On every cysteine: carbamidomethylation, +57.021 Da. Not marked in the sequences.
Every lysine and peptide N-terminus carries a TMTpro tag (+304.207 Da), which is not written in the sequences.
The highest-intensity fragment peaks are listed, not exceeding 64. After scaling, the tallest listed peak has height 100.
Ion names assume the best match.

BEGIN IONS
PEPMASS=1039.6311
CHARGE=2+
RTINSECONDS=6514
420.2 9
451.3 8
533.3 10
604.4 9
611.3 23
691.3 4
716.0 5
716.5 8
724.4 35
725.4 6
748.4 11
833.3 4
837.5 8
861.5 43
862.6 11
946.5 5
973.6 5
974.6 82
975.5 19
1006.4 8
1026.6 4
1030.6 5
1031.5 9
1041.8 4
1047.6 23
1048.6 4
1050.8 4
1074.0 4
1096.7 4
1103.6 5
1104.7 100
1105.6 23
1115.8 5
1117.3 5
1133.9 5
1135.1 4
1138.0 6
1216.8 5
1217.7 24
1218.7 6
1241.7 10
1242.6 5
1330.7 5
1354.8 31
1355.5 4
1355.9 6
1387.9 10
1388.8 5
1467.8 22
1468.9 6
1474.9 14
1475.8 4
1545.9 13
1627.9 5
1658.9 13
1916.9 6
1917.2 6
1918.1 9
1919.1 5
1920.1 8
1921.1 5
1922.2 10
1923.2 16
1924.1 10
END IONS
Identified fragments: 1104.7 [y7], 974.6 [b7], 861.5 [b6], 724.4 [y3], 1354.8 [b11], 1217.7 [y8], 611.3 [y2], 1105.6 [y7 13C], 1047.6 [y6], 1467.8 [b12], 975.5 [b7 13C], 1474.9 [y11], 1545.9 [y12], 1658.9 [y13], 748.4 [b5], 862.6 [b6 13C], 1241.7 [b10], 533.3 [b2], 1387.9 [y10], 420.2 [b1], 604.4 [b3], 451.3 [y1], 837.5 [y4], 725.4 [y3 13C], 1468.9 [b12 13C], 1218.7 [y8 13C], 1242.6 [b10 13C], 1627.9 [b13], 1330.7 [y9], 946.5 [a7], 1388.8 [y10 13C], 691.3 [b4], 1475.8 [y11 13C], 833.3 [a6], 1048.6 [y6 13C]
Rank 1: DIASGLIGPLIICK
Probability correct: 99%
Also possible: none
Elemental formula: C82[13C]14H166N18[15N]4O25S
Error: +0.5 ppm
Intensity explained: 77%
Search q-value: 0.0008
Precursor neutral mass: 2077.248 Da
Residues the ladder does not order: P9-L10

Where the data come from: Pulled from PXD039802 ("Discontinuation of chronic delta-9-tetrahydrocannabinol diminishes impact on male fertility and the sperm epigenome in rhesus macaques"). The sample analysed here came from Macaca mulatta. Experimental condition: run type: fraction series; material: seminal fluid; mixed conditions: pre-THC, moderate THC, heavy THC and post-discontinuation samples plus pooled reference. The proteins had been digested by trypsin. Instrument: Orbitrap Fusion. MS2 resolution: low (0.5 m/z tolerance).